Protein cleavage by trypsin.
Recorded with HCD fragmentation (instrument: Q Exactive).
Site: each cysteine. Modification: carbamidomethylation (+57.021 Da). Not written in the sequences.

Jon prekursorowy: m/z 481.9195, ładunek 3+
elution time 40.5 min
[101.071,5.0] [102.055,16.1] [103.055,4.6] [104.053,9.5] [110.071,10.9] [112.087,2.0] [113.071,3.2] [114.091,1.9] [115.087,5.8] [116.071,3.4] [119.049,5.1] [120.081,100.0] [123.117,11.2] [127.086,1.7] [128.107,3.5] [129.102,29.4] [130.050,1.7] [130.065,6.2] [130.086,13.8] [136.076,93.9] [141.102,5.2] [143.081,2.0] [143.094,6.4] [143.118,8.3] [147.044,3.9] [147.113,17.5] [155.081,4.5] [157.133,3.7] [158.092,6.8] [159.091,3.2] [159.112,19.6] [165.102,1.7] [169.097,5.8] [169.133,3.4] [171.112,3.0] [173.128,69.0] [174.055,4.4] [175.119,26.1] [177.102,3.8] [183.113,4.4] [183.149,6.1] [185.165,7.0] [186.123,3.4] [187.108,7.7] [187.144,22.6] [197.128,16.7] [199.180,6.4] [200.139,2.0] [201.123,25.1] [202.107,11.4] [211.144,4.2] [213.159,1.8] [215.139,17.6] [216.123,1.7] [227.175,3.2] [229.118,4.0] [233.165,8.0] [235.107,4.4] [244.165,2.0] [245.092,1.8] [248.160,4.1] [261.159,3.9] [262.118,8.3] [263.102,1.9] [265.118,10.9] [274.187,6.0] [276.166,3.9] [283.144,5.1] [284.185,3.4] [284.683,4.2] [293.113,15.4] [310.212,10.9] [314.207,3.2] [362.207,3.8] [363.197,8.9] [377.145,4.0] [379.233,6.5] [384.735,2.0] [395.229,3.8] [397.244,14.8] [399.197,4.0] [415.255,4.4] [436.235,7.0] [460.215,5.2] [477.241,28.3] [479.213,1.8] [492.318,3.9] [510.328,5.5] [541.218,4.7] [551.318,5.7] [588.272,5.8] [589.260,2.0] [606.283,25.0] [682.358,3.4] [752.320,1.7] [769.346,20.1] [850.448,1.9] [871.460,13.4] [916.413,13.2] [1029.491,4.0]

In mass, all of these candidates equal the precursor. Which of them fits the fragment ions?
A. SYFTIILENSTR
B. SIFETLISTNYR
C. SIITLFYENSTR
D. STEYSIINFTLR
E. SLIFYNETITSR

Answer: C

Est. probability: 0.99
Fragment matches: 102.055 -> immonium E, 112.087 -> immonium R-NH3, 120.081 -> immonium F, 136.076 -> immonium Y, 158.092 -> y1-NH3, 173.128 -> a2, 175.119 -> y1, 183.113 -> b2-H2O, 187.144 -> IT-CO internal, 197.128 -> IT-H2O internal, 199.180 -> II-CO internal, 201.123 -> b2, 215.139 -> IT internal, 227.175 -> II internal, 233.165 -> LF-CO internal, 261.159 -> LF internal, 265.118 -> YE-CO internal, 276.166 -> y2, 293.113 -> YE internal, 314.207 -> b3, 362.207 -> TLF internal, 363.197 -> y3, 397.244 -> b4-H2O, 415.255 -> b4, 460.215 -> y4-NH3, 477.241 -> y4, 510.328 -> b5-H2O, 588.272 -> y5-H2O, 589.260 -> y5-NH3, 606.283 -> y5, 752.320 -> y6-NH3, 769.346 -> y6, 916.413 -> y7, 1029.491 -> y8